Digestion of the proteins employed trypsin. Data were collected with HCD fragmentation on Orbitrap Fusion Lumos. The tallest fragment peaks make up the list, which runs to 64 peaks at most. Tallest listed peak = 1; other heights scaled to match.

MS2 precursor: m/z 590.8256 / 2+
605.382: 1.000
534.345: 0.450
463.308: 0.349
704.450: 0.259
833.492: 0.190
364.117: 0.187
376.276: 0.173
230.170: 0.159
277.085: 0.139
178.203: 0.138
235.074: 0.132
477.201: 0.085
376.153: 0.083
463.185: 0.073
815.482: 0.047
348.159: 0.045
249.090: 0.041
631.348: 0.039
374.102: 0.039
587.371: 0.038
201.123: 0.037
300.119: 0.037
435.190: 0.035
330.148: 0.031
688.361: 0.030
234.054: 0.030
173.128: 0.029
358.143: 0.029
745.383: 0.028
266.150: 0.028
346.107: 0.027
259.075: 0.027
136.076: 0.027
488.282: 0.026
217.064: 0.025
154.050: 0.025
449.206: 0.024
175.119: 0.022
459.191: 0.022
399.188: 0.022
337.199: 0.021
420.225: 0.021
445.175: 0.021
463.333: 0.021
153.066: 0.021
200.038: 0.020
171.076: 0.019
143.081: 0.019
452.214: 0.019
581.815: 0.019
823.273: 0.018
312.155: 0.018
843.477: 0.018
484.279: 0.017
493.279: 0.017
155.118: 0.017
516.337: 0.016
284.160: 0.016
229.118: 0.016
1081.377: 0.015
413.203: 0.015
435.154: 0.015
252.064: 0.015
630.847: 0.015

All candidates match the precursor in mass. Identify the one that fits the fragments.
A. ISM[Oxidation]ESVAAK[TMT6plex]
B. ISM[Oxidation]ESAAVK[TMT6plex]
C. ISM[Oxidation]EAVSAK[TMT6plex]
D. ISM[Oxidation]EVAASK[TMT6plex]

Answer: D

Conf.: very high
Annotation: 605.38 is y4 | 534.35 is y3 | 463.31 is y2 | 704.45 is y5 | 833.49 is y6 | 364.12 is int SM[Oxidation]E | 376.28 is y1 | 230.17 is tag ion | 277.09 is int M[Oxidation]E | 235.07 is int SM[Oxidation] | 477.20 is b4 | 376.15 is int M[Oxidation]EV | 463.19 is int SM[Oxidation]EV | 815.48 is y6-H2O | 348.16 is b3 | 249.09 is int M[Oxidation]E-CO | 587.37 is y4-H2O | 201.12 is b2 | 330.15 is b3-H2O | 173.13 is a2 | 358.14 is int M[Oxidation]EV-H2O | 346.11 is int SM[Oxidation]E-H2O | 259.08 is int M[Oxidation]E-H2O | 217.06 is int SM[Oxidation]-H2O | 449.21 is a4 | 459.19 is b4-H2O | 143.08 is int AA | 581.82 is parent-H2O^2+ | 516.34 is y3-H2O | 284.16 is b3-CH4SO | 229.12 is int EV | 413.20 is b4-CH4SO